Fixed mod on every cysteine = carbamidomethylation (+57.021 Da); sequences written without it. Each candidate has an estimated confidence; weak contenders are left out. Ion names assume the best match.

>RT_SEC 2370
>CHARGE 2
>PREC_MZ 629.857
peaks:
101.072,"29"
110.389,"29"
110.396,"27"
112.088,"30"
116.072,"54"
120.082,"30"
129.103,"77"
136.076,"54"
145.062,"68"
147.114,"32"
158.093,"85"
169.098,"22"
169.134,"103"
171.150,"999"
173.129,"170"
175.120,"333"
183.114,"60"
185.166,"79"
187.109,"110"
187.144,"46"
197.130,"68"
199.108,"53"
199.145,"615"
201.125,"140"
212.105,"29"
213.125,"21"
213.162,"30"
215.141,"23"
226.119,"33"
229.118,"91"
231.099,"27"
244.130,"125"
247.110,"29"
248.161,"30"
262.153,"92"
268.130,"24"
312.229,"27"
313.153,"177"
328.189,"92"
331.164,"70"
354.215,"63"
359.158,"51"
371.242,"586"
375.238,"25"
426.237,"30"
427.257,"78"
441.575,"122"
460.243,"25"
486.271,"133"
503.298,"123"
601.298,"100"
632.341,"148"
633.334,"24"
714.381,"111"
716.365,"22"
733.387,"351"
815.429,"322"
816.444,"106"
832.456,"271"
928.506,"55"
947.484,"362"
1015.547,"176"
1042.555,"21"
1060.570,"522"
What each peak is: 175.120 y1 | 262.153 y2 | 375.238 y3 | 503.298 y4 | 632.341 y5 | 733.387 y6 | 832.456 y7 | 947.484 y8 | 1060.570 y9 | 199.145 b2 | 312.229 b3 | 427.257 b4 | 158.093 y1-17 | 486.271 y4-17 | 716.365 y6-17 | 815.429 y7-17 | 1042.555 y9-18 | 171.150 a2 | 173.129 internal VT-28 | 183.114 internal VT-18 | 185.166 internal VL-28 | 201.125 internal VT | 213.162 internal VL | 229.118 internal LD | 231.099 internal TE | 328.189 internal VLD | 359.158 internal TEQ | 101.072 immonium Q | 112.088 immonium R-17
Putative peptide: VVLDVTEQISR
Reliability: 99%
Modifications: none; Molecular formula: C54H95N15O19; Theoretical neutral mass: 1257.6929 Da; Intensity explained: 66%; Backbone bonds with an ion: 9 of 10; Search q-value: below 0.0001; Protein: TATA box-binding protein-associated factor RNA polymerase I subunit C (TAF1C, Q15572); Measured neutral mass: 1257.699 Da

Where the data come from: The material is from Homo sapiens. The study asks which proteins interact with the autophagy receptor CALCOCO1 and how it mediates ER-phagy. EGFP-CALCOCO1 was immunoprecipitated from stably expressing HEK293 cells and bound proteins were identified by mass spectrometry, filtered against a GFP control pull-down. Recorded for this sample: strain: Flp-In T-REx HEK293; material: cell lysate; genotype: stable expression of EGFP-CALCOCO1; treatment: bait: EGFP-CALCOCO1; extract: GFP immunoprecipitate. Proteins were digested with trypsin. The mass spectrometer used was Q Exactive, with HCD as the fragmentation method.